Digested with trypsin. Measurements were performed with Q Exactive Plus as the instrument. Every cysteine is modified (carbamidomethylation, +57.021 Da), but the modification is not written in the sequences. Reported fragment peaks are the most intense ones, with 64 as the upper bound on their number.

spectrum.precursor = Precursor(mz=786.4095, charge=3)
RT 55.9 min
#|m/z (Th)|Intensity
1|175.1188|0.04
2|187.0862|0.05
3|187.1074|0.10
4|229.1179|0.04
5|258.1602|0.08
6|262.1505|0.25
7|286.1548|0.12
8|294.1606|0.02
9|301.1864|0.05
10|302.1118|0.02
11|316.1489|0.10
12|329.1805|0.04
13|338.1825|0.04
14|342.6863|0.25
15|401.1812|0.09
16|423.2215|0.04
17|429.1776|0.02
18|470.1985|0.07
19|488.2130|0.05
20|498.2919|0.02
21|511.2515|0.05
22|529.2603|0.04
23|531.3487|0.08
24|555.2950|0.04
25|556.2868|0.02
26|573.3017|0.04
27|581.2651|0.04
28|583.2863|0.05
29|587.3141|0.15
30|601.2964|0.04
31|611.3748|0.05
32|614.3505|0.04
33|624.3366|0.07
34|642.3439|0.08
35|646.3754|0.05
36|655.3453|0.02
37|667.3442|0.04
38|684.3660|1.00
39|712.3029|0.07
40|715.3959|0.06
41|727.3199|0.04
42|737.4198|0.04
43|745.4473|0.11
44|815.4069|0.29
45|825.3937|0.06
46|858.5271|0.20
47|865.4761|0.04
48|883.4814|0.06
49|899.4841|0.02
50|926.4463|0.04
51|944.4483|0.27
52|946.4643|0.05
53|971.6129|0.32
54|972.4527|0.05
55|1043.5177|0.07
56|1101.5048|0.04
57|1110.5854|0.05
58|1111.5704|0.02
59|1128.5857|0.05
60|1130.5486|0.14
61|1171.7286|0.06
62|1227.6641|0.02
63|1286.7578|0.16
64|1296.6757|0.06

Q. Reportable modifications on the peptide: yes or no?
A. No, nothing to report.

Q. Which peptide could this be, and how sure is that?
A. GTGIAEILQSTGVSVEMPPLDSR
Confidence: very strong, 99%
Runners-up: nothing close

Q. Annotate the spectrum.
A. y1 175.12 | internal VS 187.11 | internal VE 229.12 | y2 262.15 | y5(2+) 294.16 | a4 301.19 | internal SVE 316.15 | b4 329.18 | y6(2+) 342.69 | internal PPLD 423.22 | b6-H2O 511.25 | b6 529.26 | y5 587.31 | a7 614.35 | b7-H2O 624.34 | b7 642.34 | y6-NH3 667.34 | y6 684.37 | b8-H2O 737.42 | y7 815.41 | b9-H2O 865.48 | b9 883.48 | y8-H2O 926.45 | y8 944.45 | y9 1043.52 | b12-H2O 1110.59 | b12-NH3 1111.57 | b12 1128.59 | y10 1130.55 | b13 1227.66 | b14-H2O 1296.68